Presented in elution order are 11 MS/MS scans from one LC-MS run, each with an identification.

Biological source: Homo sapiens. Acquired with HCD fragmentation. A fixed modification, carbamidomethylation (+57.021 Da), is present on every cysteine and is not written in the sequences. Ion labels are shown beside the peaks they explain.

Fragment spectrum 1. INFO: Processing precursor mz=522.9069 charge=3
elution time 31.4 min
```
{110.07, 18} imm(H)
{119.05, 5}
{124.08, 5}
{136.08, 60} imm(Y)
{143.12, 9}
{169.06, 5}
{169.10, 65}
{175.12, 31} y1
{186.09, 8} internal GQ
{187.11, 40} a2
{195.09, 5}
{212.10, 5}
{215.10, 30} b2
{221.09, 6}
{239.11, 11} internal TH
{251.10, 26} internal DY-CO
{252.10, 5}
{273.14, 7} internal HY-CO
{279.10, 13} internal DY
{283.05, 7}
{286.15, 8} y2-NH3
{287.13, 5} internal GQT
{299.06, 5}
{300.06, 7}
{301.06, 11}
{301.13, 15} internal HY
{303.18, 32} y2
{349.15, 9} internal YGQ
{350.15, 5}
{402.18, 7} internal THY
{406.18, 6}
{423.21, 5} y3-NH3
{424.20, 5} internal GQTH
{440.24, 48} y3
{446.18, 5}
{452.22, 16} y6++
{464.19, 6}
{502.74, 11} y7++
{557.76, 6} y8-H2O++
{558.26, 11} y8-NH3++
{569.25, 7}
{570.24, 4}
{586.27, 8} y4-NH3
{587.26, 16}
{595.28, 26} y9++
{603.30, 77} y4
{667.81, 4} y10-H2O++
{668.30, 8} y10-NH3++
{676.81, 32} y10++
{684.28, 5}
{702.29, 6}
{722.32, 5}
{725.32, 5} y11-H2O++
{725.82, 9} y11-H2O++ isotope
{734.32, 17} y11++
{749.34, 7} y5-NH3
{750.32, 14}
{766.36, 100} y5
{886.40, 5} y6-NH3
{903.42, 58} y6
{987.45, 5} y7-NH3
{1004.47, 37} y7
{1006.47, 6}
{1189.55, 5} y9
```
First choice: VDYGQTHYYHQR, probability 99%
Monoisotopic mass: 1565.7011 Da | Protein: Protein Smaug homolog 1 (SAMD4A, Q9UPU9) | Organism: Homo sapiens | Neutral mass: 1565.699 Da

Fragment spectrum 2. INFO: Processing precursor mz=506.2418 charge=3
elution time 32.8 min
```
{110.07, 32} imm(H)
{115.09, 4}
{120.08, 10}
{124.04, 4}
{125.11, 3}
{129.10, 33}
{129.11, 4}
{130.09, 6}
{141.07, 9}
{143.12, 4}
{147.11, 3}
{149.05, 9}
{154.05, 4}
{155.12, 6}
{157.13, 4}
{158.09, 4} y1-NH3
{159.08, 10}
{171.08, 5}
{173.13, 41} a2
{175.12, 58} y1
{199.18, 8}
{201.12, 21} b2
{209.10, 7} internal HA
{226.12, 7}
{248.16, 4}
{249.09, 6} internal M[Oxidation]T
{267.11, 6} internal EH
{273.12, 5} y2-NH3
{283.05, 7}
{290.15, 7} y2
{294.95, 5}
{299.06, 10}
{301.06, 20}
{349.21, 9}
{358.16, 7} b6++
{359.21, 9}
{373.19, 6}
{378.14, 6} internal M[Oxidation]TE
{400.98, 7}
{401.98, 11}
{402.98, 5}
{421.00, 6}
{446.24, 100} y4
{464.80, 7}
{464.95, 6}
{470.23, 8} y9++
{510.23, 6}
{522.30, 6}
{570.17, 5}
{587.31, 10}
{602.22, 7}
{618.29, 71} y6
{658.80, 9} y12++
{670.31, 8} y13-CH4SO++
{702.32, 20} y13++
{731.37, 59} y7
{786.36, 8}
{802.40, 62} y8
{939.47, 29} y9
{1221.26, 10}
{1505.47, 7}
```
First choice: LSM[Oxidation]TEHALGDGVDR, probability 99%
Monoisotopic mass: 1515.6988 Da | Protein: Protein Smaug homolog 1 (SAMD4A, Q9UPU9) | Organism: Homo sapiens | Neutral mass: 1515.704 Da

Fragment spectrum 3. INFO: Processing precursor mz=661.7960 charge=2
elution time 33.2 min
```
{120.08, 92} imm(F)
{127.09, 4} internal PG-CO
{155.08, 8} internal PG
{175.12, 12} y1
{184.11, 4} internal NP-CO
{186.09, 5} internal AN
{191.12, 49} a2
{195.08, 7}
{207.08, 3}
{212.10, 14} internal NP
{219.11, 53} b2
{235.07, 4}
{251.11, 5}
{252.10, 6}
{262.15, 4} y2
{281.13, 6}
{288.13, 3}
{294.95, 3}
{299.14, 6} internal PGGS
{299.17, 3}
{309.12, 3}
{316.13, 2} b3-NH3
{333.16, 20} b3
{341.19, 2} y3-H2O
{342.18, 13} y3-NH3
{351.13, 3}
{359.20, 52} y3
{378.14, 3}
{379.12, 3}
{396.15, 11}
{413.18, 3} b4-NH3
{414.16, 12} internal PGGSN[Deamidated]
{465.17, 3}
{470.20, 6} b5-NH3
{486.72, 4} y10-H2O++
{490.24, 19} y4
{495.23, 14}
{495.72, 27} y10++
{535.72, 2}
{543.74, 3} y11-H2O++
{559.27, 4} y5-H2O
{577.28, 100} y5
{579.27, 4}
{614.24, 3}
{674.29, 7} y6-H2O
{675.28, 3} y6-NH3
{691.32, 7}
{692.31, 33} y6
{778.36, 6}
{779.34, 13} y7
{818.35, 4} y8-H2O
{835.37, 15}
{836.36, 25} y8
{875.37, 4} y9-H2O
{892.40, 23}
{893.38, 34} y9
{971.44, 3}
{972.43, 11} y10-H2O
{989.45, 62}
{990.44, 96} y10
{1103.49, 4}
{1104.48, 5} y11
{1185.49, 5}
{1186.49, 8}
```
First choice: FANPGGSN[Deamidated]SMPSR, probability 85%; or FAN[Deamidated]PGGSNSMPSR, probability 5%; or FANPGGSNSMPSR picked at isotope +1, probability 5%
Monoisotopic mass: 1321.5721 Da | Protein: Protein Smaug homolog 1 (SAMD4A, Q9UPU9) | Organism: Homo sapiens | Neutral mass: 1321.577 Da

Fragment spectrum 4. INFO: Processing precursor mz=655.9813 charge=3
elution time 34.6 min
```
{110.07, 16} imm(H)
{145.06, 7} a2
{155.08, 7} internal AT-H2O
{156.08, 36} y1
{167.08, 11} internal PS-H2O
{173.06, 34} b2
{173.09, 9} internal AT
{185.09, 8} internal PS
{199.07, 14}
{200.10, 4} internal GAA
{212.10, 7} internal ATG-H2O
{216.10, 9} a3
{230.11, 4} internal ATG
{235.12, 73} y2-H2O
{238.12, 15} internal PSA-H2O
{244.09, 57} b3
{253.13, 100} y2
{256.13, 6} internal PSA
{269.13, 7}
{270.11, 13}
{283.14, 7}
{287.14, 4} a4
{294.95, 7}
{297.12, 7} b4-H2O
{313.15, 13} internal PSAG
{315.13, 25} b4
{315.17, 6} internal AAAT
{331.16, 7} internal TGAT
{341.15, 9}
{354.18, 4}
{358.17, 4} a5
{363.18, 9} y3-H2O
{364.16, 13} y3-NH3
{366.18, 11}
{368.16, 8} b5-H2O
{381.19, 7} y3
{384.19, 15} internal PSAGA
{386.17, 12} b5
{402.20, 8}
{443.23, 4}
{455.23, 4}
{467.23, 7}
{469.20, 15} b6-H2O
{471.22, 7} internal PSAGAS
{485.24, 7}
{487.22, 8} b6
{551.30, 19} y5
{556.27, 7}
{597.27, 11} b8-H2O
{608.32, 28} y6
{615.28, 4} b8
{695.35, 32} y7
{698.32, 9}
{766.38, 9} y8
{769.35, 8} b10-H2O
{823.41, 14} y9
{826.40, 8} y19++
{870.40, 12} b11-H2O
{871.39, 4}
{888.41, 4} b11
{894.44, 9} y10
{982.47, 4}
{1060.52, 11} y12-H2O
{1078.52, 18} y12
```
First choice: DGAAATGATATPSAGASGGLQPH, probability 99%
Monoisotopic mass: 1964.9188 Da | Protein: Protein Smaug homolog 1 (SAMD4A, Q9UPU9) | Organism: Homo sapiens | Neutral mass: 1964.922 Da

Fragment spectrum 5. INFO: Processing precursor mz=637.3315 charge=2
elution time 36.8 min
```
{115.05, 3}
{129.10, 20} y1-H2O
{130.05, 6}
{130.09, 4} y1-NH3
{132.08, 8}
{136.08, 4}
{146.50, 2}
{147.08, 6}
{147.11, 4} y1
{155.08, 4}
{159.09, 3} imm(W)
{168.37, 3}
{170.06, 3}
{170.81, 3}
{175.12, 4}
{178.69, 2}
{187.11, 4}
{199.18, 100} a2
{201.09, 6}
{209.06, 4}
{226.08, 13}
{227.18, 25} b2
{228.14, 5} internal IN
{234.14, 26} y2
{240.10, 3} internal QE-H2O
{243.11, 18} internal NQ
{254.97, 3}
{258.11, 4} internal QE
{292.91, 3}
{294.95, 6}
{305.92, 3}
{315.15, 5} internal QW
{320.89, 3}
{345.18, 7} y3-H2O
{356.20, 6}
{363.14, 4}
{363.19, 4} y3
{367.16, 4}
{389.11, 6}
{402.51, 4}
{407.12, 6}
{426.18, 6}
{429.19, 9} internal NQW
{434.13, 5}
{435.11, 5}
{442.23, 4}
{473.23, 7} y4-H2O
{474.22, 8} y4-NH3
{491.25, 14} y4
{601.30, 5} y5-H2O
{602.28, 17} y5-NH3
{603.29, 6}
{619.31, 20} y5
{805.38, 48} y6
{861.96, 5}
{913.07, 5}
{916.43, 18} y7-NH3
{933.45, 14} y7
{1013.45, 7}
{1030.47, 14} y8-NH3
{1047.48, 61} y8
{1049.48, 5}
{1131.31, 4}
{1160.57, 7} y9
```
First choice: IINQWQQESK, probability 99%
Monoisotopic mass: 1272.6463 Da | Protein: Protein Smaug homolog 1 (SAMD4A, Q9UPU9) | Organism: Homo sapiens | Neutral mass: 1272.648 Da

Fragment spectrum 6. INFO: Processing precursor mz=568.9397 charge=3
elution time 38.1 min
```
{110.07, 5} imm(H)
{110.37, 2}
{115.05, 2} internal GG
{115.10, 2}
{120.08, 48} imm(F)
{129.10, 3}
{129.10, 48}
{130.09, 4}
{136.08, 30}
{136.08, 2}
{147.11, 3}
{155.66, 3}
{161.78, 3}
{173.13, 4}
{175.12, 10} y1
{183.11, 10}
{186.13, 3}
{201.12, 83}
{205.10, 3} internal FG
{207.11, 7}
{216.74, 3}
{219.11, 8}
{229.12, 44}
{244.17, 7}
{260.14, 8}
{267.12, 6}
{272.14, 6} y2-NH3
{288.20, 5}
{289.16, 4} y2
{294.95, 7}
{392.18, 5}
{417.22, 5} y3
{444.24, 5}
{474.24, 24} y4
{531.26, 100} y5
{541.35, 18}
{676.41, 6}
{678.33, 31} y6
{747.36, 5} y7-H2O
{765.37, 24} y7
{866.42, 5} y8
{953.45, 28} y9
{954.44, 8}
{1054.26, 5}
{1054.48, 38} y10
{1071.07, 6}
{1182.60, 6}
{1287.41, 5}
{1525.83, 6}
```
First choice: HLEDRTSTSFGGQNR, probability 99%
Monoisotopic mass: 1703.7976 Da | Protein: Protein Smaug homolog 1 (SAMD4A, Q9UPU9) | Organism: Homo sapiens | Neutral mass: 1703.797 Da

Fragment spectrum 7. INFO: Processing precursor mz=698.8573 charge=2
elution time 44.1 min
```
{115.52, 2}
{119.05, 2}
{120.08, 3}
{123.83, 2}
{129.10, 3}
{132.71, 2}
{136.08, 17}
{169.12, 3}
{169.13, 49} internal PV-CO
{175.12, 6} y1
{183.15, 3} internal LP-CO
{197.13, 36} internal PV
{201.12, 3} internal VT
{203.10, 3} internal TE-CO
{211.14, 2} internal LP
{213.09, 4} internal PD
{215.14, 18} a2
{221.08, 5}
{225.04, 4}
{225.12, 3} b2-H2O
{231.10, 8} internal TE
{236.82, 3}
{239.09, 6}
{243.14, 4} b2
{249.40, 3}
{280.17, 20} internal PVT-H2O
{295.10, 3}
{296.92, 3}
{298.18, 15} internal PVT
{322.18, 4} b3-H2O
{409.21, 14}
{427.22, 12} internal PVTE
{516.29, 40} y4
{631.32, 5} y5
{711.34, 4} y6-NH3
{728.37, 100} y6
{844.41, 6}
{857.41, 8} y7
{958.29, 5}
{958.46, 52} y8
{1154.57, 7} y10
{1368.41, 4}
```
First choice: Q[Deamidated]LPVTEPDINNR, probability 99%
Monoisotopic mass: 1395.6994 Da | Protein: Protein Smaug homolog 1 (SAMD4A, Q9UPU9) | Organism: Homo sapiens | Neutral mass: 1395.700 Da

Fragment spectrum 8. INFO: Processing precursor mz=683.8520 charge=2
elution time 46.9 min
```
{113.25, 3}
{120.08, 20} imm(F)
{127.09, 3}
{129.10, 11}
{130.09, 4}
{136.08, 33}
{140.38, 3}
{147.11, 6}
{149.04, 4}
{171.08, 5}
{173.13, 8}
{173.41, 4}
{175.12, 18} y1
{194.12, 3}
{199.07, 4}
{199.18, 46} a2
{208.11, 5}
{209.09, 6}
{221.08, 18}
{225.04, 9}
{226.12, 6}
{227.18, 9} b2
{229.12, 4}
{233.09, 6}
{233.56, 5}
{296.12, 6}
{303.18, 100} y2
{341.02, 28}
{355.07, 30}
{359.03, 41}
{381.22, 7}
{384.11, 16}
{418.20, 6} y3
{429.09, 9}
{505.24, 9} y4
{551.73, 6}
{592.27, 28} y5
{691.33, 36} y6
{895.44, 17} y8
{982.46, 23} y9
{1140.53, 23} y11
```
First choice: LLGTSGFVSSN[Deamidated]QR, probability 95%
Monoisotopic mass: 1365.6888 Da | Protein: Protein Smaug homolog 1 (SAMD4A, Q9UPU9) | Organism: Homo sapiens | Neutral mass: 1365.689 Da

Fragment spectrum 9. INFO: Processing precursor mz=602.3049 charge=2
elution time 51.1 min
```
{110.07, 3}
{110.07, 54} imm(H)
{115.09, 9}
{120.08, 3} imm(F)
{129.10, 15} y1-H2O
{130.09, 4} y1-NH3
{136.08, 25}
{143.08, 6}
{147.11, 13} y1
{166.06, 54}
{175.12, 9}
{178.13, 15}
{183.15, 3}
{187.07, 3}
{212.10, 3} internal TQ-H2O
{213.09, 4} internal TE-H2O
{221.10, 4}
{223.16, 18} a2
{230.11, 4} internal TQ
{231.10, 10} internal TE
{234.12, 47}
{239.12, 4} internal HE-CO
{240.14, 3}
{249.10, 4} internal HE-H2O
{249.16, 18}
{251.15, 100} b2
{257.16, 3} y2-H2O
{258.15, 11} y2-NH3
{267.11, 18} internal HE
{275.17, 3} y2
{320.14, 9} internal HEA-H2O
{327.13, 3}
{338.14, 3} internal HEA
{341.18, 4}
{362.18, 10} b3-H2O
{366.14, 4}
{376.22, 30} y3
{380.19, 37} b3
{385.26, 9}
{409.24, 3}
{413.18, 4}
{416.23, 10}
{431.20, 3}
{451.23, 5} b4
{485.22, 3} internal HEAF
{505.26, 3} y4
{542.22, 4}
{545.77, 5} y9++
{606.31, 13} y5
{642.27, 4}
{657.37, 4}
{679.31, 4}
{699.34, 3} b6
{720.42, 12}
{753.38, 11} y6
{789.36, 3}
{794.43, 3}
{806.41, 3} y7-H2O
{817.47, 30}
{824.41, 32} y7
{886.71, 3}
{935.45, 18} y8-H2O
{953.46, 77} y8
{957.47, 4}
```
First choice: IHEAFTETQK, probability 99%
Monoisotopic mass: 1202.5932 Da | Protein: Protein Smaug homolog 1 (SAMD4A, Q9UPU9) | Organism: Homo sapiens | Neutral mass: 1202.595 Da

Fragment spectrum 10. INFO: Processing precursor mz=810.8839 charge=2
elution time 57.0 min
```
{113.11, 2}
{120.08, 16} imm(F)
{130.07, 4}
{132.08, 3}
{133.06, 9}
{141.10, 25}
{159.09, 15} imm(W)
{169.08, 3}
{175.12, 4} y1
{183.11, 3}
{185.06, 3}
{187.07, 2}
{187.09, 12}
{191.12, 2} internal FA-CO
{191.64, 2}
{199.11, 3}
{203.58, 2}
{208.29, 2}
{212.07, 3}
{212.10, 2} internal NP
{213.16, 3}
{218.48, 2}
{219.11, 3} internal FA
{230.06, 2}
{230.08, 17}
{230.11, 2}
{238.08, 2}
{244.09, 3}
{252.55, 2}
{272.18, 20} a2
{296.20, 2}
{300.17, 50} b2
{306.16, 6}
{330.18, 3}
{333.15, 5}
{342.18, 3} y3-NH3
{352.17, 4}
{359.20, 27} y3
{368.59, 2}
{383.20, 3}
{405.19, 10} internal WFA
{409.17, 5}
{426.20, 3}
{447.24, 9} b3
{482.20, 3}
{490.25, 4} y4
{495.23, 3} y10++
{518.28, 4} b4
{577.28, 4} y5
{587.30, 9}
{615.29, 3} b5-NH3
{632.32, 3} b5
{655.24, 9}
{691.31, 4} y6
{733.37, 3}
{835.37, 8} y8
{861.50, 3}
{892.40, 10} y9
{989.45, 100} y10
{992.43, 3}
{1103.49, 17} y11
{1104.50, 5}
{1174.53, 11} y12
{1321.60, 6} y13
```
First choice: LWFANPGGSNSMPSR, probability 99%
Monoisotopic mass: 1619.7515 Da | Protein: Protein Smaug homolog 1 (SAMD4A, Q9UPU9) | Organism: Homo sapiens | Neutral mass: 1619.753 Da

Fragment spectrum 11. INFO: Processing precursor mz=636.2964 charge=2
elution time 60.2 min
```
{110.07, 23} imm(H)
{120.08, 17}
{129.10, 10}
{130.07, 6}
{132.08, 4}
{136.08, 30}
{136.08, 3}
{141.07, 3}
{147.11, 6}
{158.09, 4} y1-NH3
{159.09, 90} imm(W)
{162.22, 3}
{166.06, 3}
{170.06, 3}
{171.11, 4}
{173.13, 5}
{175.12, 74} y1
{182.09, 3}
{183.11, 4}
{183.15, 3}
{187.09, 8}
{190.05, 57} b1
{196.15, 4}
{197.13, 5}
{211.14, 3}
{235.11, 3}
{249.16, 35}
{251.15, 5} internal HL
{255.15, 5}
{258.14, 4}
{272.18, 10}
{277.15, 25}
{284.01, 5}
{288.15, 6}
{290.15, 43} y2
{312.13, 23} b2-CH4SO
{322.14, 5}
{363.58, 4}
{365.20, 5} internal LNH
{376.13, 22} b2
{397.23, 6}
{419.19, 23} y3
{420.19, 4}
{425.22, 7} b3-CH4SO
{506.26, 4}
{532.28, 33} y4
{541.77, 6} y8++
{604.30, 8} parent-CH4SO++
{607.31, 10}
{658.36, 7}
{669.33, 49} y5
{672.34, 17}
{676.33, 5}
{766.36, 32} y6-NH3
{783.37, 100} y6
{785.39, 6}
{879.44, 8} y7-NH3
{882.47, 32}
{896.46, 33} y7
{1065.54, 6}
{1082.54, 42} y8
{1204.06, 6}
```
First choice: [Acetyl]-M[Oxidation]WLNHLEDR, probability 99%
Monoisotopic mass: 1270.5765 Da | Protein: Protein Smaug homolog 1 (SAMD4A, Q9UPU9) | Organism: Homo sapiens | Neutral mass: 1270.578 Da